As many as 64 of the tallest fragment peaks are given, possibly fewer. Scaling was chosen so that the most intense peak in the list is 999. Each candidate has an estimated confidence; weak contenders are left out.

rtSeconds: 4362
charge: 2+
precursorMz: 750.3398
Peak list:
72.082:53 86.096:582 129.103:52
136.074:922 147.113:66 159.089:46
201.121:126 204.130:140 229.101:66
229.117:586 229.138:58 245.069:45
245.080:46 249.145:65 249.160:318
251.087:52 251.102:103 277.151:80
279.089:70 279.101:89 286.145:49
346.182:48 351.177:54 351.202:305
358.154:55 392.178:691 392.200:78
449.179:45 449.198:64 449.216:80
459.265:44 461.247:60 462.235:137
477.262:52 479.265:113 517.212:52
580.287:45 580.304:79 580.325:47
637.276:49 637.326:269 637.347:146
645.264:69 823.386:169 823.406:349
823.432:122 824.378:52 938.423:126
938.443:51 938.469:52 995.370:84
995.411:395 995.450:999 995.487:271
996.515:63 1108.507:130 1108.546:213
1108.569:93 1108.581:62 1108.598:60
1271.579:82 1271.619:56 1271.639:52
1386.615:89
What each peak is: Imm-L/I = 86.096 | y1-H2O = 129.103 | Imm-Y = 136.074 | y1 = 147.113 | Imm-W = 159.089 | a2 = 201.121 | y2 = 204.130 | b2 = 229.117 | int. YL-CO = 249.160 | int. YL = 277.151 | y3 = 351.202 | b3 = 392.178 | int. DYLG = 449.198 | y4-H2O = 461.247 | y4-NH3 = 462.235 | y4 = 479.265 | y5 = 580.304 | y6 = 637.326 | y7 = 823.406 | y8 = 938.443 | y9 = 995.450 | y10 = 1108.546 | y11 = 1271.619 | y12 = 1386.615
First choice: IDYLGDWGTQFGK [0.99]
Modifications: none
Molecular formula: C70H98N16O21
Calculated mass: 1498.7092 Da
Error: -29.5 ppm
Matched intensity: 65%
Cleavages seen: 12 of 12
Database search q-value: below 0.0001
Taxon: Limosilactobacillus reuteri
Precursor neutral mass: 1498.665 Da

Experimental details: Digestion was done with trypsin. For these measurements the instrument was TripleTOF 5600.